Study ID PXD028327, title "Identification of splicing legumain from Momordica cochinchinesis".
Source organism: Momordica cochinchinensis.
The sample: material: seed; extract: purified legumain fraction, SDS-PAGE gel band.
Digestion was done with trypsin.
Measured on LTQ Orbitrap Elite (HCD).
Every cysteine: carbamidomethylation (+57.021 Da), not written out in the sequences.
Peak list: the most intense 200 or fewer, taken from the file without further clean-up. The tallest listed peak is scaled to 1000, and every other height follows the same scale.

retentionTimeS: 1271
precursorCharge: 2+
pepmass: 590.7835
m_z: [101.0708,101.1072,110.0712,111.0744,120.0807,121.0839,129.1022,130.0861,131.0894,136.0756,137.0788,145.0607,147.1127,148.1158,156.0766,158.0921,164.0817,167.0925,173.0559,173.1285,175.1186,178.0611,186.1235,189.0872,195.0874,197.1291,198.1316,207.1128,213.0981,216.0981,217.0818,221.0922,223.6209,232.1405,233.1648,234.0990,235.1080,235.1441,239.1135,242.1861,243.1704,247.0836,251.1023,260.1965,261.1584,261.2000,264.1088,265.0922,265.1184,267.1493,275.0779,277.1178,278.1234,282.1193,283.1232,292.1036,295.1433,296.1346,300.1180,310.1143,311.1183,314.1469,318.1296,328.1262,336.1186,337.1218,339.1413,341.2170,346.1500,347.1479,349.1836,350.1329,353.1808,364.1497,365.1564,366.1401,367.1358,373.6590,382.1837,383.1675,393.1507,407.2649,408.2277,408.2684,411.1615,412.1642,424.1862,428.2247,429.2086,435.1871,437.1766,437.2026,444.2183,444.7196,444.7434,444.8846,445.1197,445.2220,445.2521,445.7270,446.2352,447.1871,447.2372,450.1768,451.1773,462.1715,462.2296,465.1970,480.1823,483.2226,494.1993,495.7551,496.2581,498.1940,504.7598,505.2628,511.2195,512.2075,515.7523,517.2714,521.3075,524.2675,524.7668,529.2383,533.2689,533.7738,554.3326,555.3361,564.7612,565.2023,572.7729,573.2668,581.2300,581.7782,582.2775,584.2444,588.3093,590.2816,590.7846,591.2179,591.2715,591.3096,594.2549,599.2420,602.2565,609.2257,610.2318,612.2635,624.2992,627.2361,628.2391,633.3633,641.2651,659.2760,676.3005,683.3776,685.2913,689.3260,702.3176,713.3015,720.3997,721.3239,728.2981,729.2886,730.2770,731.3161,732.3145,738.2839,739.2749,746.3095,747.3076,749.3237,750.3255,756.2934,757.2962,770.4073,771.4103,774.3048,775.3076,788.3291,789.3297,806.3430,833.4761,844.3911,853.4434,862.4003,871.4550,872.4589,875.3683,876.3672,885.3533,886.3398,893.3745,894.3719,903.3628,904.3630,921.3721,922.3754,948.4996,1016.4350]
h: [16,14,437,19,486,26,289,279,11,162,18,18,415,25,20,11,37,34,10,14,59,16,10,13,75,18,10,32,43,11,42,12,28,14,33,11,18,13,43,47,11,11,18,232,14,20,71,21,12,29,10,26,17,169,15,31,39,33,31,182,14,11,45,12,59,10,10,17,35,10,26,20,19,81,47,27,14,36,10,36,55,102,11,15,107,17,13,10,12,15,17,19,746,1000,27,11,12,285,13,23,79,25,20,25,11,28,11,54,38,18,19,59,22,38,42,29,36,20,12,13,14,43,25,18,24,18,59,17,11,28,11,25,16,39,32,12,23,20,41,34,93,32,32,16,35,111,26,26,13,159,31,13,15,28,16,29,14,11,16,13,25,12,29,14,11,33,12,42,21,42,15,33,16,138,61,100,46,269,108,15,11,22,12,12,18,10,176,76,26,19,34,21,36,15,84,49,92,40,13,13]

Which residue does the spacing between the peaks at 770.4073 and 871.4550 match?
The spacing of 101.0477 matches threonine (T), whose residue mass is 101.0477.

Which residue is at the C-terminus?
Lysine, symbol K.

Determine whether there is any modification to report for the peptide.
Yes, modified as follows: deamidation on N1.

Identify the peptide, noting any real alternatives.
N[+0.9840]GHTSEFFLK
ID confidence: 0.99

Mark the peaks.
147.1127  y(1)+
260.1965  y(2)+
407.2649  y(3)+
554.3326  y(4)+
683.3776  y(5)+
770.4073  y(6)+
871.4550  y(7)+
504.7598  y(8)++
533.2689  y(9)++
173.0559  b(2)+
310.1143  b(3)+
411.1615  b(4)+
498.1940  b(5)+
627.2361  b(6)+
774.3048  b(7)+
921.3721  b(8)+
129.1022  y(1)-H2O+
130.0861  y(1)-NH3+
242.1861  y(2)-H2O+
243.1704  y(2)-NH3+
853.4434  y(7)-H2O+
495.7551  y(8)-H2O++
524.2675  y(9)-H2O++
292.1036  b(3)-H2O+
393.1507  b(4)-H2O+
480.1823  b(5)-H2O+
609.2257  b(6)-H2O+
756.2934  b(7)-H2O+
903.3628  b(8)-H2O+
145.0607  a(2)+
282.1193  a(3)+
383.1675  a(4)+
599.2420  a(6)+
746.3095  a(7)+
893.3745  a(8)+
581.7782  p-H2O++
590.7846  p++
167.0925  int GH-CO
189.0872  int TS
195.0874  int GH
217.0818  int SE
233.1648  int FL-CO
239.1135  int HT
261.1584  int FL
267.1493  int FF-CO
277.1178  int EF
278.1234  int GHT-H2O
295.1433  int FF
296.1346  int GHT
300.1180  int TSE-H2O
318.1296  int TSE
364.1497  int SEF
408.2277  int FFL
424.1862  int EFF
465.1970  int TSEF
511.2195  int SEFF
101.1072  Imm-K
110.0712  Imm-H
120.0807  Imm-F
111.0744  Imm-H isotope
121.0839  Imm-F isotope
131.0894  y(1)-NH3+ isotope
148.1158  y(1)+ isotope
261.2000  y(2)+ isotope
283.1232  a(3)+ isotope
311.1183  b(3)+ isotope
408.2684  y(3)+ isotope
412.1642  b(4)+ isotope
496.2581  y(8)-H2O++ isotope
505.2628  y(8)++ isotope
524.7668  y(9)-H2O++ isotope
533.7738  y(9)++ isotope
555.3361  y(4)+ isotope
582.2775  p-H2O++ isotope
610.2318  b(6)-H2O+ isotope
628.2391  b(6)+ isotope
747.3076  a(7)+ isotope
757.2962  b(7)-H2O+ isotope
771.4103  y(6)+ isotope
775.3076  b(7)+ isotope
872.4589  y(7)+ isotope
894.3719  a(8)+ isotope
904.3630  b(8)-H2O+ isotope
922.3754  b(8)+ isotope

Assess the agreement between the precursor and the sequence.
m/z calculated: 590.7853. Resulting error: -3.0 ppm.

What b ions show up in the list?
b2, b3, b4, b5, b6, b7 and b8.

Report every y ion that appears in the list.
y1, y2, y3, y4, y5, y6, y7, y8 and y9.